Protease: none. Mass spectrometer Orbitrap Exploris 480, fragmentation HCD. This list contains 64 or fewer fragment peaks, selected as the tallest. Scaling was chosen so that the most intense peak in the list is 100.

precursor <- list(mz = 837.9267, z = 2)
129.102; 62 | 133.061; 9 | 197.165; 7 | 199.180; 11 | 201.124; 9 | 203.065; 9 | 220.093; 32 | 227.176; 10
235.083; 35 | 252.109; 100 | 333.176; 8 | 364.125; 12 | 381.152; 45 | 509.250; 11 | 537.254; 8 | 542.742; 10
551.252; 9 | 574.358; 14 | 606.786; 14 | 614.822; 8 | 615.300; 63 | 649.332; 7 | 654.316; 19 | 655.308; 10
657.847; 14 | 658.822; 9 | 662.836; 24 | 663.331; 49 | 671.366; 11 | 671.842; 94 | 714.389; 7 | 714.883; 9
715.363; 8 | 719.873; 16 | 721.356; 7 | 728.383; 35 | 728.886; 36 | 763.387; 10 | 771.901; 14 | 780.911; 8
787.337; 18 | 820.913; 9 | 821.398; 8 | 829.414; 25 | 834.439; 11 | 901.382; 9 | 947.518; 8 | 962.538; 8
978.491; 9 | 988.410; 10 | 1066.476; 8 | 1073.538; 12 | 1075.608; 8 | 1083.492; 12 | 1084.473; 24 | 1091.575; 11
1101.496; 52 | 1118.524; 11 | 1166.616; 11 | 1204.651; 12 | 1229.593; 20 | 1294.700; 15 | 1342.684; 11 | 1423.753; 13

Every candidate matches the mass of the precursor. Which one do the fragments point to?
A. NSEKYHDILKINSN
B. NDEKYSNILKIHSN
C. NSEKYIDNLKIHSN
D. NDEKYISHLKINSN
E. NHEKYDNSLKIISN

Answer E: NHEKYDNSLKIISN. Matched b and y fragment ions: 7 for A, 5 for B, 5 for C, 7 for D and 22 for E.

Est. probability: 99%
Ion assignments: 133.061 = y1, 199.180 = int II-CO, 201.124 = int SL, 203.065 = y2-NH3, 220.093 = y2, 227.176 = int II, 235.083 = b2-NH3, 252.109 = b2, 333.176 = y3, 364.125 = b3-NH3, 381.152 = b3, 509.250 = b4, 542.742 = b9-NH3++, 551.252 = b9++, 574.358 = y5, 606.786 = b10-NH3++, 615.300 = b10++, 662.836 = b11-H2O++, 663.331 = b11-NH3++, 671.842 = b11++, 719.873 = b12-NH3++, 728.383 = b12++, 728.886 = b12++ iso1, 763.387 = b13-NH3++, 771.901 = b13++, 780.911 = y13++, 787.337 = b6, 829.414 = p-NH3++, 901.382 = b7, 988.410 = b8, 1083.492 = b9-H2O, 1084.473 = b9-NH3, 1101.496 = b9, 1166.616 = y10, 1229.593 = b10, 1294.700 = y11, 1342.684 = b11, 1423.753 = y12